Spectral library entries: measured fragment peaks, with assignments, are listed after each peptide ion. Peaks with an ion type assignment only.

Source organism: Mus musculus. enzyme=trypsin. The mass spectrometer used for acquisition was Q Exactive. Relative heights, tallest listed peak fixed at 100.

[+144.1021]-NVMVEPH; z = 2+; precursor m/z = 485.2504
102.055 10 immonium E
104.053 5 immonium M
110.071 57 immonium H
145.108 31 intact tag
156.077 100 y1
203.122 3 internal VM-CO
227.102 3 internal EP
229.118 4 internal VE
231.116 3 internal VM
231.157 5 a1
235.119 79 y2-H2O
253.129 71 y2
259.152 39 b1
330.225 14 a2
358.221 67 b2
364.161 12 y3-H2O
461.266 23 a3
489.261 94 b3
560.335 9 a4
588.330 36 b4
717.373 22 b5
Posterior probability: 95%